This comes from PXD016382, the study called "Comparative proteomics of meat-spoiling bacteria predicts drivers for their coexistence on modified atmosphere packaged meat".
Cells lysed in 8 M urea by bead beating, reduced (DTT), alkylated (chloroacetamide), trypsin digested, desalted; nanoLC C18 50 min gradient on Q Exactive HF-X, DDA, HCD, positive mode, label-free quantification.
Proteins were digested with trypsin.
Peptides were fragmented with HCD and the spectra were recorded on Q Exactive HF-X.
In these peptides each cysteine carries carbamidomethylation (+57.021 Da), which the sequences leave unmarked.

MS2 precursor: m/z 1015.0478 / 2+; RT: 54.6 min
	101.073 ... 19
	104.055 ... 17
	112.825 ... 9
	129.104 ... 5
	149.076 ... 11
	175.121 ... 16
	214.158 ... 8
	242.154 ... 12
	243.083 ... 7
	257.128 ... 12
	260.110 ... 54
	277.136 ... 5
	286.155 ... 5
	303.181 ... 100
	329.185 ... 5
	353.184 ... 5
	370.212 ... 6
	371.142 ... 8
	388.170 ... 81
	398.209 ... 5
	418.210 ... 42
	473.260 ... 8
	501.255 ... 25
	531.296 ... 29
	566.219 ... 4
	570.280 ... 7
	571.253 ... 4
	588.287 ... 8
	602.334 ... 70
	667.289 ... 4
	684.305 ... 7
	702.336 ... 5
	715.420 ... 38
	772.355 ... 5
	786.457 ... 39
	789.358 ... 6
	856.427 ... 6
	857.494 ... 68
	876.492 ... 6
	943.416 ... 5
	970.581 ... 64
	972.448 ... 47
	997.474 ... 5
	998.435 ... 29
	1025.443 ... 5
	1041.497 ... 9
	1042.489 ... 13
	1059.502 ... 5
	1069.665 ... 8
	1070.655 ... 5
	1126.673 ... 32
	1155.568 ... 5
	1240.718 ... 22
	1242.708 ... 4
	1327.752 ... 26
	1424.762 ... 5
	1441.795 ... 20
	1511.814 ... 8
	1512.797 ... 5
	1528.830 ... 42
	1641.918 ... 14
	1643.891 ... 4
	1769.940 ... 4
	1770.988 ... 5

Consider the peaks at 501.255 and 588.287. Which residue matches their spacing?
For a gap of 87.032, the match is serine (S), with residue mass 87.032.

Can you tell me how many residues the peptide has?
The peptide has 19 residues.

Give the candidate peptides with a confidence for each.
MQQLSNSNGVIAALAIDQR (99%)

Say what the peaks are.
y2 at 303.181, b3 at 388.170, y5 at 602.334, y8 at 857.494, y9 at 970.581, b2 at 260.110, y15 at 1528.830, y3 at 418.210, y7 at 786.457, y6 at 715.420, y11 at 1126.673, y4 at 531.296, y13 at 1327.752, b4 at 501.255, y12 at 1240.718, y14 at 1441.795, Q immonium at 101.073, M immonium at 104.055, y1 at 175.121, y16 at 1641.918, int QQ at 257.128, int QL at 242.154, b10-H2O at 1041.497, y15-NH3 at 1511.814, a4 at 473.260, b5 at 588.287, int QL-CO at 214.158, b3-NH3 at 371.142, b2-NH3 at 243.083, b5-H2O at 570.280, y17-H2O(2+) at 876.492, int QQL at 370.212, int QLS at 329.185, b6 at 702.336, y14-NH3 at 1424.762, b10 at 1059.502, y2-NH3 at 286.155, b11-NH3 at 1155.568